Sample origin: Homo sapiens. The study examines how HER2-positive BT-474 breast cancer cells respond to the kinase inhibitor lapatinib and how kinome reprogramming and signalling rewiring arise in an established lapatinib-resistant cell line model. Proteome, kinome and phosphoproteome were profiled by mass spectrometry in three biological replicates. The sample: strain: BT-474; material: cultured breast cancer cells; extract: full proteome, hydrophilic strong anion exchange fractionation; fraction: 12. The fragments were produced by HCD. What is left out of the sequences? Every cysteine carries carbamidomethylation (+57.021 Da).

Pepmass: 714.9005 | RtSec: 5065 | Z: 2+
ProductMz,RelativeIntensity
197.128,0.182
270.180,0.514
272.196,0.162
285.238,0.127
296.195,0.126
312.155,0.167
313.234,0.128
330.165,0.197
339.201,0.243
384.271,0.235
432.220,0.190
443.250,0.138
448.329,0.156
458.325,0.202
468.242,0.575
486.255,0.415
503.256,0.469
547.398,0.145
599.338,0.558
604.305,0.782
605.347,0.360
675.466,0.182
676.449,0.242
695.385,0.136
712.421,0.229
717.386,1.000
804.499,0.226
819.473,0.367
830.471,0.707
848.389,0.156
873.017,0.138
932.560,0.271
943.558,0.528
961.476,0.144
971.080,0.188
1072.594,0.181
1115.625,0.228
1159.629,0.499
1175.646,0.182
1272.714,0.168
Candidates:
* (+43.01)-IISELILTAQER [fairly high, 90%]
PTMs: carbamylation on the N-terminus | Formula: C62H109N17O21 | Monoisotopic mass: 1427.7984 Da | Intensity explained: 64% | Cleavages seen: 9 of 11 | From protein: Far upstream element-binding protein 3 (FUBP3, Q96I24) | Protein positions: 316-327 | Taxon: Homo sapiens | Precursor neutral mass: 1427.786 Da | Order not fixed by the main ion series: Q10-R12
Interpreted peaks: y3 = 432.220, y4 = 503.256, y5 = 604.305, y6 = 717.386, y7 = 830.471, y8 = 943.558, y9 = 1072.594, y10 = 1159.629, y11 = 1272.714, b2 = 270.180, b4 = 486.255, b5 = 599.338, b6 = 712.421, b3-18 = 339.201, b4-18 = 468.242, int ISE-18 = 312.155, int ISE = 330.165, int ISEL = 443.250